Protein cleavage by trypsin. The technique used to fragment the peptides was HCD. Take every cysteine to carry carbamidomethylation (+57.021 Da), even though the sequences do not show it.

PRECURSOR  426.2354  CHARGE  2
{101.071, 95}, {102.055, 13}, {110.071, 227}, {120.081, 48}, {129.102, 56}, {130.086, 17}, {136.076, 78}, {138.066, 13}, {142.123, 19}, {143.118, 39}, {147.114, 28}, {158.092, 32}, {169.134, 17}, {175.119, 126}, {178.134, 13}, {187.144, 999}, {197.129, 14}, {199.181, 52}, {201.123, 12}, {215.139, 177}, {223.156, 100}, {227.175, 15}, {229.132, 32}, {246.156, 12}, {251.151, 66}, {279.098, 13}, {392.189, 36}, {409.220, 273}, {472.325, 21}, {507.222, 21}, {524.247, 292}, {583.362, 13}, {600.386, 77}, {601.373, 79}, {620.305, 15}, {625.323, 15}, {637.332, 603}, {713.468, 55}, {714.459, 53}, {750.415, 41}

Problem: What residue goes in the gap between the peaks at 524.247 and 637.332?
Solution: The difference is 113.085, which corresponds to leucine or isoleucine (L/I), residue mass 113.084.

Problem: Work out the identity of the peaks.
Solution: 175.119: y1+; 246.156: y2+; 409.220: y3+; 524.247: y4+; 637.332: y5+; 750.415: y6+; 215.139: b2+; 158.092: y1-NH3+; 229.132: y2-NH3+; 507.222: y4-NH3+; 620.305: y5-NH3+; 197.129: b2-H2O+; 187.144: a2+; 199.181: int LI-CO; 227.175: int LI; 279.098: int DY; 136.076: immonium Y

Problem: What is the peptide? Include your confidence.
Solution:
  TLIDYAR (prob. 99%)

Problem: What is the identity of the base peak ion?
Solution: The peak at m/z 187.144 is assigned to a2+, which represents the first 2 residues (TL), charge 1+, minus CO.

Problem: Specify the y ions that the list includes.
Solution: y1, y2, y3, y4, y5 and y6.

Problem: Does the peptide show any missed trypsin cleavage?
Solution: None.